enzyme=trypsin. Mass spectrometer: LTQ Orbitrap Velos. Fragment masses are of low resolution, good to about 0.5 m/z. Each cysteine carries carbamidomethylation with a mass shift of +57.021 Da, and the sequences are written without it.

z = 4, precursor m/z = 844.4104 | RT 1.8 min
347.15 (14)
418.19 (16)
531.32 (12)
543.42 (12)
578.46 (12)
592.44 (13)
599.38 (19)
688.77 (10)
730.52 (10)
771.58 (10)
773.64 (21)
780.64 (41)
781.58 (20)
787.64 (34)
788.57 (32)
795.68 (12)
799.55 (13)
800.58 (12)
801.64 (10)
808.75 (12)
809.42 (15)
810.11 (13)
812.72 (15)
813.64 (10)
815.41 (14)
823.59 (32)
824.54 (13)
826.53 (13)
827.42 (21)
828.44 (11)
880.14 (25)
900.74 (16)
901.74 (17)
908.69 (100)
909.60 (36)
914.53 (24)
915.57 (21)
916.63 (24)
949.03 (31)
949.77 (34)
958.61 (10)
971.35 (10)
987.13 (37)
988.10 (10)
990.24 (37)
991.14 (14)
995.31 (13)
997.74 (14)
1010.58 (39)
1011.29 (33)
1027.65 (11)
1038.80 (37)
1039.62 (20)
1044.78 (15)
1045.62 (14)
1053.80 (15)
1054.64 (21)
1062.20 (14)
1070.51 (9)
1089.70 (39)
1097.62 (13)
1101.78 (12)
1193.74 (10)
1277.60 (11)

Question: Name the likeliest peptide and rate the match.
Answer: AEDREAVEALLAQYGLADCVHYLGQALAGDR
Certainty: 0.99

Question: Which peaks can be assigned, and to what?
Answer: 347.15 y3, 418.19 y4, 531.32 y5, 787.64 y8, 823.59 y15++, 880.14 y16++, 908.69 y17++, 990.24 y18++, 1089.70 y20++, 971.35 b9, 599.38 b11++, 780.64 b14++, 958.61 b18++, 1038.80 b19++, 949.03 b26+++, 1010.58 b28+++, 730.52 y7 or y13++